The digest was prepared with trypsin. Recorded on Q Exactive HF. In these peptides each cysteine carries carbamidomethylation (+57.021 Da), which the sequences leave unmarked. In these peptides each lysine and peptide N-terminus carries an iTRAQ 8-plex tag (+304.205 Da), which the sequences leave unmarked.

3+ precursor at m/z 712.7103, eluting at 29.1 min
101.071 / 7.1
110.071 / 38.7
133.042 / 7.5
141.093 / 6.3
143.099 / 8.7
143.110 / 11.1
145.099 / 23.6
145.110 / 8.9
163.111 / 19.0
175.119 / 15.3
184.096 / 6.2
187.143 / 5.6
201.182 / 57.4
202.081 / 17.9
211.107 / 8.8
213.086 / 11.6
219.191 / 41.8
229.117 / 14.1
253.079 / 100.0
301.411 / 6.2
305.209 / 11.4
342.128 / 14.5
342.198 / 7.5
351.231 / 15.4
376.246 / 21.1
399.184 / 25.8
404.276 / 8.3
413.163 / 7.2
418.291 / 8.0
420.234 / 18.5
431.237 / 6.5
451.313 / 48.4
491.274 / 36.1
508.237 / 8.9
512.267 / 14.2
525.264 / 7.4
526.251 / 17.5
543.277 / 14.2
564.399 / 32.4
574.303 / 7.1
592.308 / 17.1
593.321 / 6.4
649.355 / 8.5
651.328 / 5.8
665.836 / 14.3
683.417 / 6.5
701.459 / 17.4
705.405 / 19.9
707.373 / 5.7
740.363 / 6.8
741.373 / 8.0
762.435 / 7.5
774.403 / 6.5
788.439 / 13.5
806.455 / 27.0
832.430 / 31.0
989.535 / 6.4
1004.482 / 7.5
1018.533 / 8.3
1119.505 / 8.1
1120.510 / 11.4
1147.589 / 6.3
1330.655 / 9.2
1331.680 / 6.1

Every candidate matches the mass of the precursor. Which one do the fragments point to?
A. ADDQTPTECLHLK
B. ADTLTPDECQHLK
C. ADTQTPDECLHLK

ADTLTPDECQHLK, option B. The number of matched b and y ions is 6 for A, 13 for B and 6 for C.

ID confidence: confident
Annotation:
ion	m/z
Imm-Q	101.071
Imm-H	110.071
Imm-C(cam)	133.042
cleaved tag	305.209
internal-PDE	342.128
y3++	351.231
b1	376.246
y1	451.313
b2	491.274
y2	564.399
b3-H2O	574.303
y8++	665.836
y3	701.459
b4	705.405
b5-H2O	788.439
b5	806.455
y5	989.535
b7	1018.533
b8	1147.589
y8	1330.655